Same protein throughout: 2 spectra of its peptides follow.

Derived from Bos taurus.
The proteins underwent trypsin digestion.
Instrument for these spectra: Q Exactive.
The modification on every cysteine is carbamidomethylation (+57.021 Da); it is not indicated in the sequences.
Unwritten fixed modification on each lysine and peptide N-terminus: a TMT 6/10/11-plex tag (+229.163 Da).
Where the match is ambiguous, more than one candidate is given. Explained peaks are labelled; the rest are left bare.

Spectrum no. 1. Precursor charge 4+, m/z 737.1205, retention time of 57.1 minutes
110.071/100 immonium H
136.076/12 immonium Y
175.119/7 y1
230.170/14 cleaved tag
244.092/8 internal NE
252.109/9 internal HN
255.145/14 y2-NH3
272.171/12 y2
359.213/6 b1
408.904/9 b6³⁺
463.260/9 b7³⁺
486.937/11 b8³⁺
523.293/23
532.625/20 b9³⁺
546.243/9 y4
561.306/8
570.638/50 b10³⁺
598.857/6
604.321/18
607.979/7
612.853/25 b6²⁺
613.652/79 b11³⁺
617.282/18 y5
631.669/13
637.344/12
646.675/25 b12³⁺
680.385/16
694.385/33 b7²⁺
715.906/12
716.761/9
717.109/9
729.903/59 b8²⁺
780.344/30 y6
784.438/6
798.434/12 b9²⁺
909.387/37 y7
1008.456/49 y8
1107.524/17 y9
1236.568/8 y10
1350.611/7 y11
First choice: EIHKEEYAHNEVVEYACNPR
Confidence in the match: secure
Other possibilities: none close

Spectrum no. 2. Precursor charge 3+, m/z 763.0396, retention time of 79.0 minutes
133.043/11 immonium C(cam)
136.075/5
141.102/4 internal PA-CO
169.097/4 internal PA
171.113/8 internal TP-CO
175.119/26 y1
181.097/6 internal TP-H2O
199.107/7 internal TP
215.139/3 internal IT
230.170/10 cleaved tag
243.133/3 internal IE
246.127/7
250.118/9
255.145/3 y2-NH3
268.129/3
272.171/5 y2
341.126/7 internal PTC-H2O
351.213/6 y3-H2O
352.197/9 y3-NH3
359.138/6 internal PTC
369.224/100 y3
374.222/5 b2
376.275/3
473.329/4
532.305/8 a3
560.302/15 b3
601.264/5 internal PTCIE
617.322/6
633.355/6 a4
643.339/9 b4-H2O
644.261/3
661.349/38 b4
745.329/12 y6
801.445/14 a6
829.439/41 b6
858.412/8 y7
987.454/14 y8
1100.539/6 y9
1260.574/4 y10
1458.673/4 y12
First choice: SGWTPAPTCIEITCDPPR
Confidence in the match: secure
Other possibilities: none close

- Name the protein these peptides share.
  Complement factor H (CFH, Q28085).

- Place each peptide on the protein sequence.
  SGWTPAPTCIEITCDPPR (254-271), EIHKEEYAHNEVVEYACNPR (642-661).

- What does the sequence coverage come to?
  38 of its 1236 residues (3%).